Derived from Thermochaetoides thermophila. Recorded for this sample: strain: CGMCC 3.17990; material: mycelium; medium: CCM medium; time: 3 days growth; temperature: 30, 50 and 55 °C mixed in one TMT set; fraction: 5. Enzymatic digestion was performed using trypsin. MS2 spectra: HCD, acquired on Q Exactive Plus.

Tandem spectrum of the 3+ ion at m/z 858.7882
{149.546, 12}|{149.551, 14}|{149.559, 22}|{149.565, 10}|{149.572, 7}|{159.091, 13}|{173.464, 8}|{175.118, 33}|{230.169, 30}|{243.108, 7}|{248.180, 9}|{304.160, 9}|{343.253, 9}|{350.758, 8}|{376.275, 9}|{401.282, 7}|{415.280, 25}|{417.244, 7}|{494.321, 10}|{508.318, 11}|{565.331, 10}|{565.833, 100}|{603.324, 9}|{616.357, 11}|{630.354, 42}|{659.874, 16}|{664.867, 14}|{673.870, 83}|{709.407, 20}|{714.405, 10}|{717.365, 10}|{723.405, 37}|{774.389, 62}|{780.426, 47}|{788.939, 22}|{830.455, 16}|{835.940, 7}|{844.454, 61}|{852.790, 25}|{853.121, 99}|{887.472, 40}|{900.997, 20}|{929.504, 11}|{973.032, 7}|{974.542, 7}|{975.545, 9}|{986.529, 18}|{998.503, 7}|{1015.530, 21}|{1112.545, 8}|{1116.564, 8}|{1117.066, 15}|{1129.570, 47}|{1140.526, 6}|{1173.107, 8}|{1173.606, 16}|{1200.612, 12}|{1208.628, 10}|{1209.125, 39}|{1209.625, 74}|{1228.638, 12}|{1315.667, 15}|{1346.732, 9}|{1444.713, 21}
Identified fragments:
565.83 → b5^2+
853.12 → precursor-NH3^3+
673.87 → b7^2+
774.39 → y6
844.45 → b10^2+
1129.57 → y9
780.43 → b9^2+
630.35 → b6^2+
887.47 → y7
723.41 → b8^2+
175.12 → y1
230.17 → intact tag
415.28 → b3^2+
852.79 → precursor-H2O^3+
1015.53 → y8
1444.71 → y12
901.00 → b11^2+
986.53 → b13^2+
1315.67 → y11
1117.07 → y16^2+ iso1
664.87 → b7-H2O^2+
159.09 → imm W
1228.64 → y10
508.32 → b4^2+
929.50 → b12^2+
714.41 → b8-H2O^2+
717.37 → y5
603.32 → y4
304.16 → y2
1346.73 → b7
343.25 → b1
1116.56 → y16^2+
1112.55 → y9-NH3
350.76 → b2^2+
417.24 → y3
243.11 → int. NQ
835.94 → b10-NH3^2+
998.50 → y8-NH3
Hits:
#1 [TMT6plex]-LK[TMT6plex]EWDESVNQLGNWIER (prob. 90%)
Modified residues: a TMT 6/10/11-plex tag on the N-terminus and a TMT 6/10/11-plex tag on K2 | Elemental formula: C110[13C]8H182N28[15N]2O34 | Calculated monoisotopic mass: 2573.3644 Da | Explained intensity: 72% | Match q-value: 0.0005 | Protein match: 26S proteasome regulatory subunit rpn9-like protein (CTHT_0048730, G0SB34) | Species: Chaetomium thermophilum | Precursor neutral mass: 2573.343 Da | Order taken from the database: none